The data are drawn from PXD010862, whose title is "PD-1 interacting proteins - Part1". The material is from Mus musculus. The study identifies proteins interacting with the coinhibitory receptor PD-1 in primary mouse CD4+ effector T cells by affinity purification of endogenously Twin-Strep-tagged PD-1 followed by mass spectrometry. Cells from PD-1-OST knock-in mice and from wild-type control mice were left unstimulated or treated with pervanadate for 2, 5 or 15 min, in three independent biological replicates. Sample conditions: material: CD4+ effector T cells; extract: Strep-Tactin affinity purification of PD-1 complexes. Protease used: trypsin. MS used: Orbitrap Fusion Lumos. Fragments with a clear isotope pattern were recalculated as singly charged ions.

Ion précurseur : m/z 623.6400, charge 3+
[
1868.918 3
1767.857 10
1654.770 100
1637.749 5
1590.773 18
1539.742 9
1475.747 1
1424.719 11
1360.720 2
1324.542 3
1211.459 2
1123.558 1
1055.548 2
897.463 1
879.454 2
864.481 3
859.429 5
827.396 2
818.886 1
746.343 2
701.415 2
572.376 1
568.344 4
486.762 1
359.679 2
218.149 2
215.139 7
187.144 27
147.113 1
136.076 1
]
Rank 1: TLN[Deamidated]DM[Oxidation]RQEYEQLIAK
Assignment confidence: fairly confident, 85%
Alternatives: TLNDM[Oxidation]RQ[Deamidated]EYEQLIAK (doubtful, 5%); TLNDM[Oxidation]R[Deamidated]QEYEQLIAK (doubtful, 5%)
Mods: deamidation on N3 and oxidation on M5
Formula: C79H129N21O29S
Calculated mass: 1867.8986 Da
Mass error: -0.2 ppm
Intensity explained: 87%
Backbone bonds with an ion: 9 of 14
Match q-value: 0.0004
Species: Homo sapiens
Neutral mass: 1867.898 Da
Order taken from the database: M5-E8, Q11-I13
Ions assigned, assuming the first: imm. Y 136.076; y1 147.113; a2 187.144; b2 215.139; y2 218.149; y5 572.376; y6 701.415; y13-H2O 2+ 818.886; y7 864.481; y11-CH4SO 1360.720; y11 1424.719; y12-CH4SO 1475.747; y12 1539.742; y13-CH4SO 1590.773; y13-NH3 1637.749; y13 1654.770; y14 1767.857